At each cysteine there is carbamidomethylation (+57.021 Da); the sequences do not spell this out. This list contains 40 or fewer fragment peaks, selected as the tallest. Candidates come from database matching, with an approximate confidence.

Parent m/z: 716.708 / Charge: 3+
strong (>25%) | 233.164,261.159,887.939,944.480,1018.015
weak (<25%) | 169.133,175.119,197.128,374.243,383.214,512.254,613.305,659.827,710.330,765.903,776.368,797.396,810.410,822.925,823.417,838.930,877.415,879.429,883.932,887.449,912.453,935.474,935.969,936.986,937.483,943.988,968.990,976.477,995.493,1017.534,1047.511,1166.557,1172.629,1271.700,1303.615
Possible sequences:
1. IFLEN(deam)VIRDAVTYTEHAR (99%)
Modified residues: deamidation on N5; Backbone bonds with an ion: 14 of 17; Observed mass: 2147.102 Da
Peak identities: 944.480 (y16++); 233.164 (a2); 1018.015 (y17++); 887.939 (y15++); 261.159 (b2); 823.417 (y14++); 877.415 (y7); 765.903 (y13++); 613.305 (y5); 776.368 (y6); 935.969 (y16-NH3++); 383.214 (y3); 879.429 (y15-NH3++); 1172.629 (b10); 175.119 (y1); 935.474 (y16-H2O++); 512.254 (y4); 1271.700 (b11); 976.477 (y8); 659.827 (y11++); 1047.511 (y9); 374.243 (b3)

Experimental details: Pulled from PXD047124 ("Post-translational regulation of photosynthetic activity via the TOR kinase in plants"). Source organism: Nicotiana benthamiana. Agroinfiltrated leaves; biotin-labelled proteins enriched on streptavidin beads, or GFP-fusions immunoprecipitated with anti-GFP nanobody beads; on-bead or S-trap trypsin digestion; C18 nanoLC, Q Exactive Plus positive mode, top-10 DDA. Recorded for this sample: material: leaf; treatment: AZD-8055 (TOR inhibitor); dose: 10 µM. The protease here was trypsin. Fragmentation was carried out by HCD.